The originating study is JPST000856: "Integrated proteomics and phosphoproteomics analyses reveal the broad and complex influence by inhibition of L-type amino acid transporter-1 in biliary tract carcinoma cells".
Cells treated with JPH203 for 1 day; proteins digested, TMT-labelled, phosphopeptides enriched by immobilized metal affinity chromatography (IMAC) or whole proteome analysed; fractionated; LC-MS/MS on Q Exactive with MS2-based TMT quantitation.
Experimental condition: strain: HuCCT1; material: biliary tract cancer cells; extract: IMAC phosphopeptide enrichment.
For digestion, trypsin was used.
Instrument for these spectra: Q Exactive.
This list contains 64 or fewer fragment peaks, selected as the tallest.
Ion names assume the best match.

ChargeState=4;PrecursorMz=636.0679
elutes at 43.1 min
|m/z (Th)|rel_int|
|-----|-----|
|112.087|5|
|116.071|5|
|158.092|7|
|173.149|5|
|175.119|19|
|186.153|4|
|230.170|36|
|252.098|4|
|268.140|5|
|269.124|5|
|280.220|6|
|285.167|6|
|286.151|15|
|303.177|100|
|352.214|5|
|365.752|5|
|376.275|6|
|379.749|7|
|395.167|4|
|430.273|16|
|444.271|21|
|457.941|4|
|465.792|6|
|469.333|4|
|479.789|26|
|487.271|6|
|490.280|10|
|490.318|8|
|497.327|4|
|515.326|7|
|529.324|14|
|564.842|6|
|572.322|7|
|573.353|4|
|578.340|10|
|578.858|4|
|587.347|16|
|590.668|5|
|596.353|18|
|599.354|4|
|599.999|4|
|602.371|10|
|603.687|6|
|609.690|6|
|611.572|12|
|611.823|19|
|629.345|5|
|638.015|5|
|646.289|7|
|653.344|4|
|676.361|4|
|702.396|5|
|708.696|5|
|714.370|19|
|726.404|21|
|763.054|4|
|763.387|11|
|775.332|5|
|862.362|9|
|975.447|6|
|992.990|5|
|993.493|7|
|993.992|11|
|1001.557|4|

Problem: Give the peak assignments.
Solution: [(175.119, "y1"), (303.177, "y2"), (646.289, "y5"), (775.332, "y6"), (862.362, "y7"), (975.447, "y8"), (379.749, "b3++"), (444.271, "b4++"), (479.789, "b5++"), (529.324, "b6++"), (564.842, "b7++"), (158.092, "y1-NH3"), (285.167, "y2-H2O"), (286.151, "y2-NH3"), (599.354, "b8-H3PO4++"), (611.572, "p-H3PO4++++"), (112.087, "Imm-R-NH3"), (230.170, "tag ion"), (611.823, "p-H3PO4++++ iso1")]

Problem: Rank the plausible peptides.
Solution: [+229.1629]-K[+229.1629]GNEAVAS[+79.9663]RDLSENNDQR
Confidence: 99%

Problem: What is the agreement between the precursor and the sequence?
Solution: That is an error of +1.5 ppm, since the calculated m/z is 636.0669.